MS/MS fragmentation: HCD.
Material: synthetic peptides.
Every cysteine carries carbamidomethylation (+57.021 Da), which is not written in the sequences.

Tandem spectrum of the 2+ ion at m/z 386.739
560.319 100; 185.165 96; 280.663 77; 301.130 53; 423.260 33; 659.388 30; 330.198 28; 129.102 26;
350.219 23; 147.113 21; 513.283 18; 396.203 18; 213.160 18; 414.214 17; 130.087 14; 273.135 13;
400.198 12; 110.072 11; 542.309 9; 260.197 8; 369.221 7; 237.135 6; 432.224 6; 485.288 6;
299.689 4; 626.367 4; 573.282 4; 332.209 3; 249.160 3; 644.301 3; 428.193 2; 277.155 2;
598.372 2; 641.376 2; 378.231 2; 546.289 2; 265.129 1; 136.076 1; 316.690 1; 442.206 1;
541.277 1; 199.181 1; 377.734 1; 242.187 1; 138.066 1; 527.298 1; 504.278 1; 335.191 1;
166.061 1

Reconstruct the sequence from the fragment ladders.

The precursor has m/z 386.739 and charge 2+, which gives a neutral mass of 771.463 Da.

y ladder from the C-terminus, baseline water + proton = 19.018:
y1 147.113: +128.095 = K
y2 260.197: +113.084 = L/I
y3 423.260: +163.063 = Y
y4 560.319: +137.059 = H
y5 659.388: +99.069 = V
Beyond the last y ion, up to the whole peptide (MH+): 113.08 = L/I

b series, reading in from the N-terminus, initial value a proton (1.007):
b2 213.160: +212.153 = a gap that may be L/I + V (this step gives no order)
b3 350.219: +137.059 = H
b4 513.283: +163.064 = Y
b5 626.367: +113.084 = L/I
From the last b ion to the whole peptide (MH+, less water): 128.09 = K

Result: LVHYLK, 771.464 Da (calculated). Caveat: nothing in these steps tells L from I.

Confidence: 0.98
Peak annotations: 110.072 (imm H), 129.102 (y1-H2O), 130.087 (y1-NH3), 136.076 (imm Y), 147.113 (y1), 185.165 (a2), 213.160 (b2), 237.135 (VH internal), 242.187 (y2-H2O), 249.160 (YL-CO internal), 260.197 (y2), 273.135 (HY-CO internal), 277.155 (YL internal), 280.663 (y4^2), 301.130 (HY internal), 330.198 (y5^2), 332.209 (b3-H2O), 350.219 (b3), 377.734 (p-H2O^2), 400.198 (VHY internal), 414.214 (HYL internal), 423.260 (y3), 485.288 (a4), 513.283 (b4), 542.309 (y4-H2O), 560.319 (y4), 598.372 (a5), 626.367 (b5), 659.388 (y5)